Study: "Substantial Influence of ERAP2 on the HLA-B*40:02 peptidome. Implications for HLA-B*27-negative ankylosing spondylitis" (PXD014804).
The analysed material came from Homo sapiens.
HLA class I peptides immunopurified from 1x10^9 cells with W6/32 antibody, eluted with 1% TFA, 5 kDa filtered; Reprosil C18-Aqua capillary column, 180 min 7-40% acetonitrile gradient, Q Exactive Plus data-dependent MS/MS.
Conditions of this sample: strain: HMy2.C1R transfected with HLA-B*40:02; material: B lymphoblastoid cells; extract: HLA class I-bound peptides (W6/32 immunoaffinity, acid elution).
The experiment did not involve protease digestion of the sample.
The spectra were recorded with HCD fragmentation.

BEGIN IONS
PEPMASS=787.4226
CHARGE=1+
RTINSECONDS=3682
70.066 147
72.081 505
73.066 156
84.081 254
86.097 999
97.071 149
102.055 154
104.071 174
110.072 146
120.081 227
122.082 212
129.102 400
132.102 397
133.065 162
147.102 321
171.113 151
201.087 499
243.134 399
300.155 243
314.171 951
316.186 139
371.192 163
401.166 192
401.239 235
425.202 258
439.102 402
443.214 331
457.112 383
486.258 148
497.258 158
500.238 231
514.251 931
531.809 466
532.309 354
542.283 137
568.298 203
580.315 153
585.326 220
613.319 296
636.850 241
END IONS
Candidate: AELEAVGV
How sure: firm
Formula: C34H58N8O13 | Mass error: +3.8 ppm | Share of listed intensity explained: 45% | Cleavages seen: 5 of 7 | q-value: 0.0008 | Protein match: Glycerol-3-phosphate phosphatase (PGP, A6NDG6) | Organism: Homo sapiens | Order taken from the database: A1-E2, G7-V8
Fragment ions: 86.097 [imm. L/I], 314.171 [b3], 514.251 [b5], 72.081 [imm. V], 201.087 [b2], 443.214 [b4], 613.319 [b6], 425.202 [b4-H2O], 300.155 [int EAV], 585.326 [a6], 102.055 [imm. E], 486.258 [a5]